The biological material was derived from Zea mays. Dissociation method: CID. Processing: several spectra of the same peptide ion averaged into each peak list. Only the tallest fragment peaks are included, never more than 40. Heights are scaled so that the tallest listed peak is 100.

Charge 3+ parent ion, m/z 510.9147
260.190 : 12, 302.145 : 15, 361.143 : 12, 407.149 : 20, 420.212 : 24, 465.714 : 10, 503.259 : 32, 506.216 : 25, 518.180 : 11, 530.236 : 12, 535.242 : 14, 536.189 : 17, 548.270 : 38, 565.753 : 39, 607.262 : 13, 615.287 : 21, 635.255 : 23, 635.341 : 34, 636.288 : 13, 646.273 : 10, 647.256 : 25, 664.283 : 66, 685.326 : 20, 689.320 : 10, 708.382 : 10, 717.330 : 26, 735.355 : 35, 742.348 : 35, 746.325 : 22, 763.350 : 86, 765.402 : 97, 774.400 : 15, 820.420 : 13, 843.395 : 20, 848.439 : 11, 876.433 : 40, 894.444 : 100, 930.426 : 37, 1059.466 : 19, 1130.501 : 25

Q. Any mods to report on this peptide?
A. The answer is no.

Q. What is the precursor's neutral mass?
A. From (m/z − 1.00728) × 3 we get 1529.722 Da.

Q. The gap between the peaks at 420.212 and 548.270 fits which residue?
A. With a residue mass of 128.059, glutamine (Q) matches the gap of 128.058.

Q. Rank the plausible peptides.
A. PGFVAESTGHQASSR
Assignment confidence: 99%

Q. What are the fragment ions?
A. 302.145 -> b3 | 420.212 -> y4 | 465.714 -> y9²⁺ | 530.236 -> y10²⁺ | 548.270 -> y5 | 565.753 -> y11²⁺ | 615.287 -> y12²⁺ | 685.326 -> y6 | 717.330 -> y14²⁺ | 742.348 -> y7 | 843.395 -> y8 | 930.426 -> y9 | 1059.466 -> y10 | 1130.501 -> y11